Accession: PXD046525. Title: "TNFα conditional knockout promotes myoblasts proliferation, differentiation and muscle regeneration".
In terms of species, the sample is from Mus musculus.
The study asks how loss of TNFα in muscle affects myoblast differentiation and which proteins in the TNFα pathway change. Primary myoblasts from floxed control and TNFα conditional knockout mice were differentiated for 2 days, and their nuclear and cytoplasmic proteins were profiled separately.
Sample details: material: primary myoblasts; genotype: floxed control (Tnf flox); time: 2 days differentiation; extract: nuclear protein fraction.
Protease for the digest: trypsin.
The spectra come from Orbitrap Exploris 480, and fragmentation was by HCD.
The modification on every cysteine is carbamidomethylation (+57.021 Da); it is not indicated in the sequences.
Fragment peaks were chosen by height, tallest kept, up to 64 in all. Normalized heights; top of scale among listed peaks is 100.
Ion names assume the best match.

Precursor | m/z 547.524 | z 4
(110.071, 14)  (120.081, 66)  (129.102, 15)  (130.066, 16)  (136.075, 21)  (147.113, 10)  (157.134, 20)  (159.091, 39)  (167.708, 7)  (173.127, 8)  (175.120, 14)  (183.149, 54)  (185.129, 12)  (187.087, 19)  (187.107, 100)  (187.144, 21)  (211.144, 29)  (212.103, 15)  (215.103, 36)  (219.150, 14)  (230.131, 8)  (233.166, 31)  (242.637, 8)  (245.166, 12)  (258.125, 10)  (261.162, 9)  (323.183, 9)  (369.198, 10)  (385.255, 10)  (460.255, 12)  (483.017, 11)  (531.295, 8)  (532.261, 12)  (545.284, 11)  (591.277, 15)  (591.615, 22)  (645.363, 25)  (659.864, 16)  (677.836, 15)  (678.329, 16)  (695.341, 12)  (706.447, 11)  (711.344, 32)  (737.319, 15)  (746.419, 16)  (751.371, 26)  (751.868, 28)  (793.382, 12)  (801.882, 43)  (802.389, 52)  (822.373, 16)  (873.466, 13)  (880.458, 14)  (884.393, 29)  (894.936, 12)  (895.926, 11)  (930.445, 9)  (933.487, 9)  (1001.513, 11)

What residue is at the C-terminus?
It is arginine (R).

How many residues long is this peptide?
It contains 18 residues.

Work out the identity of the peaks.
ion	m/z
Imm-H	110.071
Imm-F	120.081
Imm-Y	136.075
internal LA-CO	157.134
Imm-W	159.091
y1	175.120
internal LA	185.129
a2	187.107
b2	215.103
y4-NH3 2+	258.125
y5 2+	323.183
y3	369.198
y4	532.261
y11 2+	677.836
y12 2+	751.371
y12 2+ isotope	751.868
y13-NH3 2+	793.382
y13 2+	801.882
y13 2+ isotope	802.389
y7	873.466
y14 2+	894.936
y15 2+	930.445
y8	1001.513

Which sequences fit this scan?
DVLAWTFSEHQLDLYHGR (confident)